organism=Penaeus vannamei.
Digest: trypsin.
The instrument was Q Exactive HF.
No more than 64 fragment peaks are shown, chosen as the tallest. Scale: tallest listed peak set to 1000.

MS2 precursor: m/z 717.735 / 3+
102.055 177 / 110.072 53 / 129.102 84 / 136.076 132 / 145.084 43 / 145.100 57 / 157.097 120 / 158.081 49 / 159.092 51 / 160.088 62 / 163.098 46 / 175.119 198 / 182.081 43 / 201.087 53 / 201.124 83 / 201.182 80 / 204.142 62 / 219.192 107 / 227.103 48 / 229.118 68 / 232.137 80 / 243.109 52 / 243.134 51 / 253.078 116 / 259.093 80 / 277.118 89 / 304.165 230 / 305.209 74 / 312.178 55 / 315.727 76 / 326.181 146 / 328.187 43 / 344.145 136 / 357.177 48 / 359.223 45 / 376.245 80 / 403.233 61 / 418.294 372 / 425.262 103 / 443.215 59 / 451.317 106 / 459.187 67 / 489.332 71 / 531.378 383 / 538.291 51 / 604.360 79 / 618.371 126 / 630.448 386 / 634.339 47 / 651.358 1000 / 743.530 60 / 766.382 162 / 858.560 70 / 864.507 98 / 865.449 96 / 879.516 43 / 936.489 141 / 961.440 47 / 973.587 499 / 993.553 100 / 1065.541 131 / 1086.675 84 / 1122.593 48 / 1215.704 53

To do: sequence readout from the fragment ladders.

The precursor is at m/z 717.735, its charge is 3+, and its neutral mass is 2150.183 Da.

The y series goes from the C-terminus, and its starting value is water plus a proton (19.018):
y1 175.119: +156.101 = R
y2 312.178: +137.059 = H
y3 425.262: +113.084 = L/I
y5 651.358: +226.096 = a gap, perhaps E + P
y6 766.382: +115.024 = D
y7 865.449: +99.067 = V
y8 936.489: +71.040 = A
y9 1065.541: +129.052 = E
Last y -> MH+ (whole peptide): 1085.65 = unidentified residues

b ladder from the N-terminus, baseline proton = 1.007:
b1 418.294: +417.287 = L/I with the terminal +304.21
b2 531.378: +113.084 = L/I
b3 630.448: +99.070 = V
b4 743.530: +113.082 = L/I
b5 858.560: +115.030 = D
b6 973.587: +115.027 = D
b7 1086.675: +113.088 = L/I
b8 1215.704: +129.029 = E

Partial sequence: (+304.21)-LLVLDDLEAVD[gap 226.096]LHR. Each L may be isoleucine.

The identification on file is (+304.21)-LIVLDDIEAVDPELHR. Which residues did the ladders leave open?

226.096: PE, 226.095 by calculation
Total: 2150.189 Da calculated, 2150.183 Da from the precursor.

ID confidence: 99%
Peak annotations: 102.055 (immonium E), 110.072 (immonium H), 175.119 (y1), 201.087 (int EA), 201.124 (int LD-CO), 227.103 (int PE), 229.118 (int LD), 243.134 (int IE), 312.178 (y2), 326.181 (y5^2), 328.187 (int VLD), 344.145 (int LDD), 418.294 (b1), 425.262 (y3), 443.215 (int VLDD), 531.378 (b2), 630.448 (b3), 634.339 (y5-NH3), 651.358 (y5), 743.530 (b4), 766.382 (y6), 858.560 (b5), 865.449 (y7), 936.489 (y8), 973.587 (b6), 1065.541 (y9), 1086.675 (b7), 1215.704 (b8)